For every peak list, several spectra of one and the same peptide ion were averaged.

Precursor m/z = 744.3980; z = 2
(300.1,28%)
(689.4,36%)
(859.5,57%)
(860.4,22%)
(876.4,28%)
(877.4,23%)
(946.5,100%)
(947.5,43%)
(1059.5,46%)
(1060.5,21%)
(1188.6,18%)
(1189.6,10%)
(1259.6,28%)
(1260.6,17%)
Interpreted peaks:
y6	689.4
y8 +GI	859.5
y9 +S	946.5
y10 +L	1059.5
y11 +E	1188.6
y12 +A	1259.6
b3 +VEA	300.1
y8 M+1	860.4
y9 M+1	947.5
y10 M+1	1060.5
y11 M+1	1189.6
y12 M+1	1260.6
Likeliest peptide: VEAELSGIC(cam)AGILR [high]
Formula: C63H110N18O21S
Monoisotopic mass: 1486.7814 Da
Matched intensity: 89%
Order not shown by the fragments: V1-E2, G7-I8, C9-R14

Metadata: Sample source (organism): Zea mays. Fragmentation | HCD. Fragment tolerance: 0.5 m/z.